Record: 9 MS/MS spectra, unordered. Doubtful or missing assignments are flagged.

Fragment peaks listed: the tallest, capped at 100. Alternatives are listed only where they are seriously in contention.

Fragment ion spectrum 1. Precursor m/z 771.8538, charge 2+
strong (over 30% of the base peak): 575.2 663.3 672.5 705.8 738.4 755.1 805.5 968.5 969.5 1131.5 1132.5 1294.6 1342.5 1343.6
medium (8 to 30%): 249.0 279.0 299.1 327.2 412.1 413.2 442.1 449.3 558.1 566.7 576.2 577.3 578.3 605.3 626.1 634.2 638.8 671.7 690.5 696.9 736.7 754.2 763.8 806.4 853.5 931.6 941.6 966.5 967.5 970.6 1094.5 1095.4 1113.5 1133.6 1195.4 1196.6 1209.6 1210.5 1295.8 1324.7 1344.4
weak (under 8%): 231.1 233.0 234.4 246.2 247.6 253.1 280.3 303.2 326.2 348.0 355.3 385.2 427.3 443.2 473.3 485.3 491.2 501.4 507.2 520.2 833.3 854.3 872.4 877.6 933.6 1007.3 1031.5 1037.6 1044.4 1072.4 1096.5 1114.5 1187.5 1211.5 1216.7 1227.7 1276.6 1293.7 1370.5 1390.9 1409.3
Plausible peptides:
* TVFTKLDYYYDD: 99%
Matched intensity: 58% | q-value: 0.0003 | Source protein: Torsin-1A (TOR1A, O14656) | Protein positions: 321-332 | Residues the ladder does not order: T1-V2
Annotation:
| m/z | ion |
|---|---|
| 231.1 | y2-H2O |
| 249.0 | y2 |
| 412.1 | y3 |
| 449.3 | b4 |
| 575.2 | y4 |
| 576.2 | y4 isotope |
| 671.7 | y10^2+ |
| 690.5 | b6 |
| 738.4 | y5 |
| 805.5 | b7 |
| 806.4 | b7 isotope |
| 853.5 | y6 |
| 854.3 | y6 isotope |
| 966.5 | y7 |
| 967.5 | y7 isotope |
| 968.5 | b8 |
| 969.5 | b8 isotope |
| 1094.5 | y8 |
| 1095.4 | y8 isotope |
| 1113.5 | b9-H2O |
| 1131.5 | b9 |
| 1132.5 | b9 isotope |
| 1195.4 | y9 |
| 1196.6 | y9 isotope |
| 1276.6 | b10-H2O |
| 1294.6 | b10 |
| 1295.8 | b10 isotope |
| 1324.7 | y10-H2O |
| 1342.5 | y10 |
| 1343.6 | y10 isotope |

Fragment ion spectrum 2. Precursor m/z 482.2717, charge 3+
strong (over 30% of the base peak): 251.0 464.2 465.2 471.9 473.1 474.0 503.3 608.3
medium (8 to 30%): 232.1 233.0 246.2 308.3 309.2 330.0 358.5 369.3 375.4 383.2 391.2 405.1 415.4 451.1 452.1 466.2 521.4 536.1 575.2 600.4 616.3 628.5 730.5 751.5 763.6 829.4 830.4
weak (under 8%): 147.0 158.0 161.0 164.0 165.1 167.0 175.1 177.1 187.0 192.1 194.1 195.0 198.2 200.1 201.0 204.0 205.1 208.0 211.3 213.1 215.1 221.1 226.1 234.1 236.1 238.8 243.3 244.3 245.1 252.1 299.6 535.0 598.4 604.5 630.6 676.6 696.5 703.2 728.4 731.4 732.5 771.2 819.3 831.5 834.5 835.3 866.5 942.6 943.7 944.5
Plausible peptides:
* TQSDAIITQQLVK: 99%
Matched intensity: 22% | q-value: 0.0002 | Source protein: Zinc finger protein 518A (ZNF518A, Q6AHZ1) | Protein positions: 890-902 | Residues the ladder does not order: T1-Q2, S3-A5, T8-Q9, Q10-L11, V12-K13
Annotation:
| m/z | ion |
|---|---|
| 213.1 | b2-NH3 |
| 244.3 | y4^2+ |
| 246.2 | y2 |
| 358.5 | y6^2+ |
| 415.4 | y7^2+ |
| 471.9 | y8^2+ |
| 503.3 | b5 |
| 600.4 | b11^2+ |
| 608.3 | y11^2+ |
| 616.3 | b6 |
| 829.4 | y7 |
| 942.6 | y8 |

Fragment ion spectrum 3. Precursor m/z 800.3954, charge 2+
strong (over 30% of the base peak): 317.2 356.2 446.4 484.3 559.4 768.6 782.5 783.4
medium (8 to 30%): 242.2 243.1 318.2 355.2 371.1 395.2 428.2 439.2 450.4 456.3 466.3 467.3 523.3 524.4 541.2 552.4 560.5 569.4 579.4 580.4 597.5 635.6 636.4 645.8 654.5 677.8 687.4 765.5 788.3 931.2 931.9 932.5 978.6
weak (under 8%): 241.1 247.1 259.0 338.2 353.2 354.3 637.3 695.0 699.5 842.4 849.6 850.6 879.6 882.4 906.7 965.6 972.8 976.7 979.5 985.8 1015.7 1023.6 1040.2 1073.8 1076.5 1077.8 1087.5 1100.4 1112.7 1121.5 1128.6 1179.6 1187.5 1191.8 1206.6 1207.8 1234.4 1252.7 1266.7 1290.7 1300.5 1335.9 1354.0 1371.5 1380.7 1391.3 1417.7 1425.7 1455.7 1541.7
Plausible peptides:
* FVM[+15.9949]EVEVDGQKFR: 90%
Matched intensity: 11% | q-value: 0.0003 | Source protein: Spermatid perinuclear RNA-binding protein (STRBP, Q96SI9) | Protein positions: 541-553 | Residues the ladder does not order: F1-V2, V7-D8, G9-Q10, K11-F12
Annotation:
| m/z | ion |
|---|---|
| 247.1 | b2 |
| 450.4 | y3 |
| 523.3 | b4 |
| 635.6 | y5 |
| 677.8 | y11^2+ |
| 849.6 | y7 |
| 965.6 | b8 |
| 978.6 | y8 |
| 979.5 | y8 isotope |
| 1077.8 | y9 |
| 1206.6 | y10 |
| 1425.7 | b12 |

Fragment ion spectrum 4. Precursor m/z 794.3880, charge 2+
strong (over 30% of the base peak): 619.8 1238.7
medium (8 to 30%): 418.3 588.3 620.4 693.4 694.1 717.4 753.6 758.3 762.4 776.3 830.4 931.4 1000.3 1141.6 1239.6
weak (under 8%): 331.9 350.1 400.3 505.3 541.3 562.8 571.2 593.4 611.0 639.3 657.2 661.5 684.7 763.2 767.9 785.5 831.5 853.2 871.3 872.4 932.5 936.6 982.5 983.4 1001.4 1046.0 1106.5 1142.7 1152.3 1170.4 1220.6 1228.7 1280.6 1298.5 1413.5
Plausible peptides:
* MASELEPEVQAIDR: 60%
Annotation:
| m/z | ion |
|---|---|
| 661.5 | b6 |
| 693.4 | y12^2+ |
| 758.3 | b7 |
| 785.5 | precursor-H2O^2+ |
| 830.4 | y7 |
| 831.5 | y7 isotope |

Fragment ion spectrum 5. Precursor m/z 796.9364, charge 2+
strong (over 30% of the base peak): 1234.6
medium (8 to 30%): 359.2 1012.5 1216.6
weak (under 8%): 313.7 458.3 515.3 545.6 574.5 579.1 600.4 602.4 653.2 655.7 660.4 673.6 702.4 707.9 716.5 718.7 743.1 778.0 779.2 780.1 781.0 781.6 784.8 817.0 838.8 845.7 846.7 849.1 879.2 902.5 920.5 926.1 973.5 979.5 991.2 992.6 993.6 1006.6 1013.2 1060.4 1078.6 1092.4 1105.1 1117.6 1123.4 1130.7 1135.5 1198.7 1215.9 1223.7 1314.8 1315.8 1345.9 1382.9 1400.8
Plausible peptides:
* ALIYTASSLASGVPSR: 90%
Matched intensity: 61% | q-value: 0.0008 | Residues the ladder does not order: A1-L9, P14-R16
Annotation:
| m/z | ion |
|---|---|
| 359.2 | y3 |
| 458.3 | y4 |
| 515.3 | y5 |
| 602.4 | y6 |
| 673.6 | y7 |
| 702.4 | b7-H2O |
| 902.5 | b9-H2O |
| 920.5 | b9 |
| 973.5 | b10-H2O |
| 1078.6 | b11 |
| 1117.6 | b12-H2O |
| 1135.5 | b12 |
| 1216.6 | b13-H2O |
| 1234.6 | b13 |

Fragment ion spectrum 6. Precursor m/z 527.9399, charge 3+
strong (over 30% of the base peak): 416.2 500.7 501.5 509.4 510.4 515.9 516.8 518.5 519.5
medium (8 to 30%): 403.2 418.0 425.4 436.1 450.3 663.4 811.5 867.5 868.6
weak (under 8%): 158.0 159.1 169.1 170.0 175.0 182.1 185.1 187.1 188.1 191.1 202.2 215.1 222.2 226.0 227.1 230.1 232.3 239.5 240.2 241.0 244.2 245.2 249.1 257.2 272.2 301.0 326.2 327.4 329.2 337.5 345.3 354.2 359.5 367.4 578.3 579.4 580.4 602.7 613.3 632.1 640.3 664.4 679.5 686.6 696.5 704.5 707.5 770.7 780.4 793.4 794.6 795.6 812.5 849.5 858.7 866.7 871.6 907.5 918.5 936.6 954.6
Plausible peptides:
* QKTELM[+15.9949]KQEFQR: 90%
Matched intensity: 7% | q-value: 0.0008 | Source protein: Pericentrin (PCNT, O95613) | Protein positions: 736-747 | Residues the ladder does not order: Q1-K2, T3-K7, F10-Q11
Annotation:
| m/z | ion |
|---|---|
| 240.2 | b2-NH3 |
| 257.2 | b2 |
| 403.2 | y9-H2O^3+ |
| 450.3 | y3 |
| 579.4 | y4 |
| 663.4 | y10^2+ |
| 704.5 | b11^2+ |
| 707.5 | y5 |

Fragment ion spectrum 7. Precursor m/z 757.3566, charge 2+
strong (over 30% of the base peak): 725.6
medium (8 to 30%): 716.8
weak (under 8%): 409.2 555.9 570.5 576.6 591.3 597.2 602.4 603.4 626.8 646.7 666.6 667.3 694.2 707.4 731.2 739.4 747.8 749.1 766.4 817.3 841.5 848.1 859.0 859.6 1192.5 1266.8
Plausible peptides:
* TGYSM[+15.9949]VQENGQRK: 90%
Matched intensity: 9% | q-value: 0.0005 | Source protein: RNA-binding protein 47 (RBM47, A0AV96) | Protein positions: 42-54 | Residues the ladder does not order: T1-V6, N9-K13
Annotation:
| m/z | ion |
|---|---|
| 602.4 | y5 |
| 603.4 | y5 isotope |
| 731.2 | y6 |
| 859.6 | y7 |

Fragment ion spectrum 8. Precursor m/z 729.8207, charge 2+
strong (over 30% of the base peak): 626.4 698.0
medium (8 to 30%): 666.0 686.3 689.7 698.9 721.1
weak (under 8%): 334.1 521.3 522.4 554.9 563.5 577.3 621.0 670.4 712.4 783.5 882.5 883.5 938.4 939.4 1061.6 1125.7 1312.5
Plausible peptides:
* M[+15.9949]ADNEVM[+15.9949]DAFRK: 90%
Matched intensity: 16% | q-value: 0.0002 | Source protein: Transcriptional adapter 3 (TADA3, O75528) | Protein positions: 386-397 | Residues the ladder does not order: M1-A2, N4-E5, M7-D8, A9-R11
Annotation:
| m/z | ion |
|---|---|
| 334.1 | b3 |
| 521.3 | y4 |
| 522.4 | y4 isotope |
| 563.5 | y9^2+ |
| 577.3 | b5 |
| 621.0 | y10^2+ |
| 721.1 | precursor-H2O^2+ |
| 783.5 | y6 |
| 882.5 | y7 |
| 883.5 | y7 isotope |
| 938.4 | b8 |
| 939.4 | b8 isotope |
| 1312.5 | b11 |

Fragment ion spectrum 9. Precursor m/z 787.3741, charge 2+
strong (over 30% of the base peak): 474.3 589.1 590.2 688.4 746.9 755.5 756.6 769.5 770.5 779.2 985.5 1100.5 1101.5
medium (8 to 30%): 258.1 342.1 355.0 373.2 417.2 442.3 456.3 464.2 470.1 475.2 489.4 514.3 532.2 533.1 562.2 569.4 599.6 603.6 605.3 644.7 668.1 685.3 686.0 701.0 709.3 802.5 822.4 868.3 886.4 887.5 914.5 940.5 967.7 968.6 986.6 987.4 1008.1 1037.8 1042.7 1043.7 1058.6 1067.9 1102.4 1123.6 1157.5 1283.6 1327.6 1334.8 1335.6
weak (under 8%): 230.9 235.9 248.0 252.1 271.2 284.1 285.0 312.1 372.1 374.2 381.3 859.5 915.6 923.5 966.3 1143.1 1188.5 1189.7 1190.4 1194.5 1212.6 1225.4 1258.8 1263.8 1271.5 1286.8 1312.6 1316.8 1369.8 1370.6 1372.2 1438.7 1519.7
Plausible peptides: not identified

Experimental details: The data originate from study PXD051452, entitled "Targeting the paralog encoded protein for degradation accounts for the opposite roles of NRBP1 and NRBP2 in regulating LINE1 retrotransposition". Sample organism: Homo sapiens. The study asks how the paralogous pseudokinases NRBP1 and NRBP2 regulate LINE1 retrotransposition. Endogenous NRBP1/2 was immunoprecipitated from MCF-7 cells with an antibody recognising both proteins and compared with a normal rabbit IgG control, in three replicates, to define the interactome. Protein digestion was performed with trypsin. Low-resolution MS/MS; allow 0.5 m/z on fragment masses.